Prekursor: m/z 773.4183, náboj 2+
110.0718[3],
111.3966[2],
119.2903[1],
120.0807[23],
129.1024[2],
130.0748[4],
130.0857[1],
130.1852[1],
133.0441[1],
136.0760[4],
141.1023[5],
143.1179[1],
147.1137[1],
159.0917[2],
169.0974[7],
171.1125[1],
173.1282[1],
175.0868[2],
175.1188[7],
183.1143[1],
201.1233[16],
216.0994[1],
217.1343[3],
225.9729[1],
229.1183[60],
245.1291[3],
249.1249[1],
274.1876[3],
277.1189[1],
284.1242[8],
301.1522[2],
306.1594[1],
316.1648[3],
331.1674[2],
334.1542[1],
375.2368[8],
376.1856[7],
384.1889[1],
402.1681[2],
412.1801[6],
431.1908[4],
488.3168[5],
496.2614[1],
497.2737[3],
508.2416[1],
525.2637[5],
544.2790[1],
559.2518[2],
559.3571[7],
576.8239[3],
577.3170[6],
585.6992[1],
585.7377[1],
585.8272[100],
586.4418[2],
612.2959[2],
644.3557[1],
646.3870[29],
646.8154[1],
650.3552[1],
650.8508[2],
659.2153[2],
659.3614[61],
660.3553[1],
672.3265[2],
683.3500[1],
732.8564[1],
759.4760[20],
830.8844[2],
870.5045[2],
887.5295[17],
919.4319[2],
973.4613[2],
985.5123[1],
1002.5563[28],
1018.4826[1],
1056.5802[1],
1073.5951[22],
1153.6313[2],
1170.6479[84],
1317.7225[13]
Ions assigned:
* 175.1188 = y1 +R
* 274.1876 = y2 +V
* 375.2368 = y3 +T
* 488.3168 = y4 +L
* 559.3571 = y5 +A
* 646.3870 = y6 +S
* 759.4760 = y7 +L
* 887.5295 = y8 +Q
* 1002.5563 = y9 +D
* 1073.5951 = y10 +A
* 1170.6479 = y11 +P
* 585.8272 = y11++
* 1317.7225 = y12 +F
* 659.3614 = y12++
* 229.1183 = b2 +VE
* 376.1856 = b3 +F
* 544.2790 = b5 +PA
* 870.5045 = y8-NH3
* 1056.5802 = y10-NH3
* 1153.6313 = y11-NH3
* 576.8239 = y11-H2O++
* 577.3170 = y11-NH3++
* 650.3552 = y12-H2O++
* 650.8508 = y12-NH3++
* 201.1233 = a2
* 141.1023 = int. PA-CO
* 169.0974 = int. PA
* 217.1343 = int. FP-CO
* 245.1291 = int. FP
* 249.1249 = int. EF-CO
* 277.1189 = int. EF
* 284.1242 = int. PAD
* 316.1648 = int. FPA
* 412.1801 = int. PADQ
* 431.1908 = int. FPAD
* 525.2637 = int. PADQL
* 612.2959 = int. PADQLS
* 120.0807 = F immonium
Assignment: VEFPADQLSALTVR (99%)
Mass error: +1.4 ppm
Explained intensity: 89%
Backbone bonds with an ion: 12 of 13
Protein match: Malate dehydrogenase (F2P81_001675, A0A2U9AZG3)
Position in protein: 215-228
Species: Scophthalmus maximus
Measured neutral mass: 1544.822 Da
Residues whose order the peaks leave open: V1-E2

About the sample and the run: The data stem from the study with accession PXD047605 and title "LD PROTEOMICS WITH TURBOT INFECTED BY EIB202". Biological source: Scophthalmus maximus. The sample: material: liver lipid droplets; time: 48 hours post-injection; treatment: PBS injection (control). Enzymatic digestion was performed using trypsin. Which instrument and fragmentation? Q Exactive HF and HCD.